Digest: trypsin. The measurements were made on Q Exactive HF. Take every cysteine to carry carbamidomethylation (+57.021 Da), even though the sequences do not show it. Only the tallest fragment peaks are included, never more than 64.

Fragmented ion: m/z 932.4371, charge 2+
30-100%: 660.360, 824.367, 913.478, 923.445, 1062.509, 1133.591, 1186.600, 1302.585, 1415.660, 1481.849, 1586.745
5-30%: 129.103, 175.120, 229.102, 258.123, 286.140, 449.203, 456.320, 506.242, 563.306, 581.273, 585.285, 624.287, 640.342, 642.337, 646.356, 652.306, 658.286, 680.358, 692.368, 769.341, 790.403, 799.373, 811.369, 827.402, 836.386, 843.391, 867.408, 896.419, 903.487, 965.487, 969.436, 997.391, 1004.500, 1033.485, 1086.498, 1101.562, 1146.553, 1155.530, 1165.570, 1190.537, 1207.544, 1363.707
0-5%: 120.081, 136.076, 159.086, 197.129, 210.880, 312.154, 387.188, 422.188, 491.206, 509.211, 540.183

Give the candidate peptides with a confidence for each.
* GDIYLDTYVGWYNER - 99%

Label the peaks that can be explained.
- immonium Y, 136.076
- y1, 175.120
- b3, 286.140
- b4, 449.203
- internal-YVGW, 506.242
- y4, 581.273
- y6, 824.367
- y7, 923.445
- y8, 1086.498
- y10, 1302.585
- y11, 1415.660